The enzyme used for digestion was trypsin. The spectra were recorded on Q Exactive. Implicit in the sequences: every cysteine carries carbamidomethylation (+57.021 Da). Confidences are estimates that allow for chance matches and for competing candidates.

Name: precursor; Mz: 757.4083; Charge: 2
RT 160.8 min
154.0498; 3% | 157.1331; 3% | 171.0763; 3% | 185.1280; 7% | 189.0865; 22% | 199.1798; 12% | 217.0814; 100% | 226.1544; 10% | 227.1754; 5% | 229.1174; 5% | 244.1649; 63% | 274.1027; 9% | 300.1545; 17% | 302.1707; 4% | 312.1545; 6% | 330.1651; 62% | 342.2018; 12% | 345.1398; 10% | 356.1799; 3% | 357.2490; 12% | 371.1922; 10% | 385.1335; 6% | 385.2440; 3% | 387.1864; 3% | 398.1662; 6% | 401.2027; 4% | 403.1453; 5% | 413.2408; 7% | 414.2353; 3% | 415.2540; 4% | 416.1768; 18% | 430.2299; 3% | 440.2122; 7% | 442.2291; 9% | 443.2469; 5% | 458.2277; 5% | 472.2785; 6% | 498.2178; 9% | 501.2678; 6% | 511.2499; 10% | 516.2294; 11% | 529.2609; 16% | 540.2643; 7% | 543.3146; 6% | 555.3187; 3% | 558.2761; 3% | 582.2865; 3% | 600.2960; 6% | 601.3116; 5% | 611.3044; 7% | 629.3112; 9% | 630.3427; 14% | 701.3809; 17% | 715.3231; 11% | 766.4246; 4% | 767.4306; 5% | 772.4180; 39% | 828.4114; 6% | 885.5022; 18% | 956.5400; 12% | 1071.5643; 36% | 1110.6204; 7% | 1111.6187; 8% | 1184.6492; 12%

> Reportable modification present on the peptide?
The answer is no.

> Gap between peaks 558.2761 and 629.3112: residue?
The difference is 71.0351, which corresponds to alanine (A), residue mass 71.0371.

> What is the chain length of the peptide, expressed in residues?
The peptide has 15 residues.

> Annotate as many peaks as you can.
{"244.1649": "y2+", "357.2490": "y3+", "472.2785": "y4+", "543.3146": "y5+", "630.3427": "y6+", "701.3809": "y7+", "772.4180": "y8+", "885.5022": "y9+", "956.5400": "y10+", "1071.5643": "y11+", "1184.6492": "y12+", "217.0814": "b2+", "330.1651": "b3+", "443.2469": "b4+", "558.2761": "b5+", "629.3112": "b6+", "226.1544": "y2-H2O+", "312.1545": "b3-H2O+", "540.2643": "b5-H2O+", "611.3044": "b6-H2O+", "189.0865": "a2+", "302.1707": "a3+", "415.2540": "a4+", "157.1331": "int AI-CO", "185.1280": "int AI", "199.1798": "int LI-CO", "227.1754": "int LI", "229.1174": "int ID", "274.1027": "int SAD", "300.1545": "int IDA", "342.2018": "int LID", "345.1398": "int ASAD", "371.1922": "int DAIA", "387.1864": "int SADI", "413.2408": "int LIDA"}

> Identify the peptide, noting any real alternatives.
* SELIDAIAASADIPK (confidence 99%)

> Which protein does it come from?
DNA-binding protein HU-beta (hupB, P05384), residues 4 to 18.

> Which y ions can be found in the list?
y2, y3, y4, y5, y6, y7, y8, y9, y10, y11 and y12.

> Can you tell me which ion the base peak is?
At m/z 217.0814 the ion is b2+, which denotes the first 2 residues (SE), charge 1+.